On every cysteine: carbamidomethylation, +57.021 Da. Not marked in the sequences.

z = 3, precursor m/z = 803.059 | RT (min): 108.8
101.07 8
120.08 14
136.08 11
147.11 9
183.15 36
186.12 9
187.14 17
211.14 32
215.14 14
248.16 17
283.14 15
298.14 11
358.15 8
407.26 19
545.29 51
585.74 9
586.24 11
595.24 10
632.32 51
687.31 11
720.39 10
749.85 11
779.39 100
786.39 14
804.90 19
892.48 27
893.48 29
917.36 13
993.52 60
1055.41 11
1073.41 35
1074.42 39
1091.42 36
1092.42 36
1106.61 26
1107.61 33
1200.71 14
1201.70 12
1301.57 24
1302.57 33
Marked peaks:
120.08 F immonium
136.08 Y immonium
147.11 y1
183.15 PI-CO internal
187.14 IT-CO internal
211.14 PI internal
215.14 IT internal
248.16 y2
298.14 PAE internal
358.15 b3
545.29 y5
585.74 b11-H2O²⁺
586.24 b11-H2O²⁺+i
632.32 y6
687.31 b6
779.39 y7
892.48 y8
893.48 y8+i
917.36 b8
993.52 y9
1073.41 b10-H2O
1074.42 b10-H2O+i
1091.42 b10
1092.42 b10+i
1106.61 y10
1107.61 y10+i
1301.57 b12
1302.57 b12+i
Candidate sequences: {"GYHETVDDSSPIITLFSPAETK": 0.99}
Intensity explained: 84% | Observed mass: 2406.155 Da

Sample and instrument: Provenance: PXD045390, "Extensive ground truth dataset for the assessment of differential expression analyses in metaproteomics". Peptides were generated by digestion with trypsin. Spectra were recorded on Orbitrap Exploris 480 using HCD fragmentation.